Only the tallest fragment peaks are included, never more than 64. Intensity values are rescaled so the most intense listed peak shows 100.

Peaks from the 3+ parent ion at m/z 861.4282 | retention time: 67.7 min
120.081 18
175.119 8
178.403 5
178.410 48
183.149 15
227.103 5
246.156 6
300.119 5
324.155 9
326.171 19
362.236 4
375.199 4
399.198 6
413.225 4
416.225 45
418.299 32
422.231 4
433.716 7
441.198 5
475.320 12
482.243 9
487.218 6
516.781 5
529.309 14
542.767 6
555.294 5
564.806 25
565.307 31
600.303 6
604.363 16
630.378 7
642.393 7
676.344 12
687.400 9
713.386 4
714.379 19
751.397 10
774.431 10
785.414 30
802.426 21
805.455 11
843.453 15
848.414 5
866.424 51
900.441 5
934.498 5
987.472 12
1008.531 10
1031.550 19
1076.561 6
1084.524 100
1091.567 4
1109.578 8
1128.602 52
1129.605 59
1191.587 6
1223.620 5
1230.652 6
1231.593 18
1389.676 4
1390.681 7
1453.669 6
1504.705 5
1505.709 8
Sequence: [+304.2071]-LPDGSSFTNQFPSDAPLEEAR (near certain)
PTMs: a TMTpro tag on the N-terminus; Molecular formula: C107[13C]7H173N27[15N]2O39; Matched intensity: 37%; Cleavages seen: 16 of 20; Source protein: UBX domain-containing protein 4 (UBXN4, Q92575); Residues: 326-346; Neutral mass: 2581.263 Da; Order not shown by the fragments: P2-D3, S6-F7, P16-E18
Fragment matches: 175.119 = y1, 246.156 = y2, 375.199 = y3, 714.379 = y6, 785.414 = y7, 900.441 = y8, 987.472 = y9, 1084.524 = y10, 542.767 = y10^2, 1231.593 = y11, 418.299 = b1, 630.378 = b3, 687.400 = b4, 774.431 = b5, 1008.531 = b7, 1109.578 = b8, 1223.620 = b9, 487.218 = y4-NH3, 600.303 = y5-NH3, 843.453 = b6-H2O, 1091.567 = b8-H2O, 300.119 = PSD internal, 120.081 = imm(F)

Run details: The sample originates from Homo sapiens. Conditions of this sample: strain: HCT116; material: cell lysate; extract: soluble fraction after 48-58 °C heat gradient; multiplexed treatments: water control, O-acetyl-ADP-ribose, ADP-ribose, nicotinamide, NAD, AMP (1 mM each). Proteins were subjected to digestion with trypsin. Fragmentation: HCD; instrument: Orbitrap Fusion Lumos.